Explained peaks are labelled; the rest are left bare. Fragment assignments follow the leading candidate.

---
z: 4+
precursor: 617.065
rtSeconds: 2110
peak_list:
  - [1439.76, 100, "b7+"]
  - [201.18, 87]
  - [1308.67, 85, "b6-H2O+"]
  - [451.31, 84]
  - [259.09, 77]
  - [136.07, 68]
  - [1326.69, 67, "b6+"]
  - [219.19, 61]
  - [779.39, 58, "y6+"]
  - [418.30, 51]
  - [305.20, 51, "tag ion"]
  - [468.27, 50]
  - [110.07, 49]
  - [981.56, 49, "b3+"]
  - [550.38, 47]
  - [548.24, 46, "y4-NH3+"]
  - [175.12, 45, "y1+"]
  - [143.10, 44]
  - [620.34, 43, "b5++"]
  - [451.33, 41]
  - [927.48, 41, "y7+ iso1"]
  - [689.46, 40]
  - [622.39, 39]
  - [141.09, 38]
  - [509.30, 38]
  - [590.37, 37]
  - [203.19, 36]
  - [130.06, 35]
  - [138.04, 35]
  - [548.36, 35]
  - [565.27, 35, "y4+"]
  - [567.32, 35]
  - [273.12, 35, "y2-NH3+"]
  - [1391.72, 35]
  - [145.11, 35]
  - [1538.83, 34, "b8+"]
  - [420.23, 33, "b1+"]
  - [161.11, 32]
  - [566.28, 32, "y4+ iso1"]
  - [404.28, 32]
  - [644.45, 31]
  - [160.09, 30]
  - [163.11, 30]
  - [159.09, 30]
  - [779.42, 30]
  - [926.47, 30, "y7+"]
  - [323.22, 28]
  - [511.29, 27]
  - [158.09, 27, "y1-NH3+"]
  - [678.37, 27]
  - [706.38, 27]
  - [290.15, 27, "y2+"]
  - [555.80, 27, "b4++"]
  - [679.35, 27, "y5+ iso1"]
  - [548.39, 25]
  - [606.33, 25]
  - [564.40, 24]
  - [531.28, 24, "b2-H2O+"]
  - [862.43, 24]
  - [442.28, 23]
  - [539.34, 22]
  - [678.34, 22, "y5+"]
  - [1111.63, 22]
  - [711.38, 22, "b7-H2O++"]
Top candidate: [iTRAQ8plex]-DEK[iTRAQ8plex]EESLVFTLQFDR selected as M+1 (confidence 90%)
Modifications: an iTRAQ 8-plex tag on the N-terminus and an iTRAQ 8-plex tag on K3; Monoisotopic mass: 2463.3107 Da; Backbone bonds with an ion: 12 of 14; Precursor neutral mass: 2464.231 Da (M+1 peak)

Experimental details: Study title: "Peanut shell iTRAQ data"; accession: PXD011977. Sample organism: Arachis hypogaea. Recorded for this sample: run type: fraction series; material: shell; extract: high-pH reversed-phase peptide fraction; itraq channels: mixed treatment conditions. Peptides were produced with trypsin as the protease. Acquired on TripleTOF 5600.